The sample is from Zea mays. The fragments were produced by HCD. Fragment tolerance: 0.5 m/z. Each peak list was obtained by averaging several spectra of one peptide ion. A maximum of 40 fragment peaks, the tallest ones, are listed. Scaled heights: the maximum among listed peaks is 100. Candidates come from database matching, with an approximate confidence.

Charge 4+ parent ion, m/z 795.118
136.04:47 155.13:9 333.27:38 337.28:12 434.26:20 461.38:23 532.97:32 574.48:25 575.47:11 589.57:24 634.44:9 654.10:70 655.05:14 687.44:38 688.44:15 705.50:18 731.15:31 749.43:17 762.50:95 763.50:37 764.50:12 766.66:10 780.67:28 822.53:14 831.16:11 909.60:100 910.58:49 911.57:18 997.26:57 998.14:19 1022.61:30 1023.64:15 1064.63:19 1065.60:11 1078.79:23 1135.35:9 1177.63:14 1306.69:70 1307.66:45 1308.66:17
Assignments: 333.27 y3; 461.38 y4; 574.48 y5; 705.50 y6; 762.50 y7; 909.60 y8; 1022.61 y9; 634.44 b6; 749.43 b7; 1064.63 b9; 532.97 b9 2+; 1177.63 b10; 589.57 b10 2+; 1306.69 b11; 654.10 b11 2+; 731.15 b13 2+; 780.67 b14 2+; 831.16 b15 2+; 997.26 b18 2+; 1078.79 b19 2+; 1135.35 b20 2+; 687.44 y6-H2O; 136.04 imm. Y; 575.47 y5 M+1; 763.50 y7 M+1; 910.58 y8 M+1; 1023.64 y9 M+1; 1065.60 b9 M+1; 1307.66 b11 M+1
Possible peptides:
1. DRPAGHDWELEPGVTC[Carbamidomethyl]GDYLFGMLQGTR | confident
Chemical formula: C138H205N39O44S2
Monoisotopic mass: 3176.4444 Da
Explained intensity: 86%